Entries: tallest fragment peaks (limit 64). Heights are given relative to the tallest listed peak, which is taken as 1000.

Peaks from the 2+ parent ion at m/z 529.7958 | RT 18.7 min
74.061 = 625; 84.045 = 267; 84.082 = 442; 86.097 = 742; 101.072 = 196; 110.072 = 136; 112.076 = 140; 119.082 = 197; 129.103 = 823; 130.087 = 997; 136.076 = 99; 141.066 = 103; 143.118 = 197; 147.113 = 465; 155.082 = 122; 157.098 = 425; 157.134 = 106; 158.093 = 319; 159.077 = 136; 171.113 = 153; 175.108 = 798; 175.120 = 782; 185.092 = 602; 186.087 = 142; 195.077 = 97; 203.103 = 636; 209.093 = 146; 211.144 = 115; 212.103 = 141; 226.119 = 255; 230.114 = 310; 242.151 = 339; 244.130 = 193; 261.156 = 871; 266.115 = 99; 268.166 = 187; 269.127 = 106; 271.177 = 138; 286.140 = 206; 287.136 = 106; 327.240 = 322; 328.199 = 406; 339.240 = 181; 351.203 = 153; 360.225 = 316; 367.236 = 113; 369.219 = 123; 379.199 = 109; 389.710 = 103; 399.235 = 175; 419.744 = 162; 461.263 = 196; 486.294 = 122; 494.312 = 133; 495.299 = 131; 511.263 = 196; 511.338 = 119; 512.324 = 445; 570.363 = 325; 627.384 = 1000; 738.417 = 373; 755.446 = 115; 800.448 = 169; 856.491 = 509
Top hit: TTTQGPLVNK (prob. 99%)
Monoisotopic mass: 1057.5768 Da
Mass error: +0.3 ppm
Matched intensity: 65%
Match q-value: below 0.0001
From protein: Succinate-semialdehyde dehydrogenase, mitochondrial (FUG_LOCUS416585, A0A2H3GK28)
Organism: Gibberella zeae
Residues whose order the peaks leave open: P6-L7
Annotated peaks:
74.06: a1
84.05: immonium Q-NH3
84.08: immonium K-NH3
86.10: immonium L/I
101.07: immonium Q
129.10: y1-H2O
130.09: y1-NH3
147.11: y1
155.08: GP internal
158.09: QG-CO internal
175.11: a2
185.09: b2-H2O
186.09: QG internal
203.10: b2
211.14: PL internal
212.10: TQ-H2O internal
230.11: TQ internal
244.13: y2-NH3
261.16: y2
268.17: GPL internal
269.13: TQG-H2O internal
286.14: b3-H2O
287.14: TQG internal
360.23: y3
367.24: GPLV internal
419.74: y8-H2O++
570.36: y5
627.38: y6
738.42: y7-NH3
755.45: y7
856.49: y8

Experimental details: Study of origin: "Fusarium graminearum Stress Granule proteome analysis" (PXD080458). Sample origin: Fusarium graminearum. Sample conditions: extract: stress granule-enriched fraction. Proteins were cut into peptides with trypsin. The mass spectrometer was Q Exactive.